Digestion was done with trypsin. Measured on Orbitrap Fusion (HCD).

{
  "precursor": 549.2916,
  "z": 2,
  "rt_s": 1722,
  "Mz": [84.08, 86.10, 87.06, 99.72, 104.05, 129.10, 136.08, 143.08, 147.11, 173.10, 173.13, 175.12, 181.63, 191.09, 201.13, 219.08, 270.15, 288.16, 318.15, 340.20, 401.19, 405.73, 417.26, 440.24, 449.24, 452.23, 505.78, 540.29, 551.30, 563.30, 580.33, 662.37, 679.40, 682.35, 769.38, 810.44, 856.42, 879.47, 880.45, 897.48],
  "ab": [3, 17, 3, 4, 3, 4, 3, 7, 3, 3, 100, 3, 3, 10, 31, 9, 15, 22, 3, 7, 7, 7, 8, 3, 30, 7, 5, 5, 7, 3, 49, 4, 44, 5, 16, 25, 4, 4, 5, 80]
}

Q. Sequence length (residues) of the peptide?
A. It contains 9 residues.

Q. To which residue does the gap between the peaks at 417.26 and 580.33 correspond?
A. That is a gap of 163.07, so it matches tyrosine (Y) (residue mass 163.06).

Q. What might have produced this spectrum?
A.
1. SLSMVYNRK, probability 99%

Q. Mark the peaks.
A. imm. K-NH3 84.08, imm. L/I 86.10, imm. N 87.06, imm. M 104.05, y1-H2O 129.10, imm. Y 136.08, y1 147.11, a2 173.13, internal SM-CO 191.09, b2 201.13, internal SM 219.08, b3-H2O 270.15, b3 288.16, internal SMV 318.15, y5++ 340.20, b4-H2O 401.19, y6++ 405.73, y3 417.26, y7-H2O++ 440.24, y7++ 449.24, y8++ 505.78, parent-H2O++ 540.29, y4-NH3 563.30, y4 580.33, y5-NH3 662.37, y5 679.40, y6 810.44, y7-H2O 879.47, y7-NH3 880.45, y7 897.48

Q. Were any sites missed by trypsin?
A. It contains 1, located after R8.

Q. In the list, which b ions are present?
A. b2 and b3.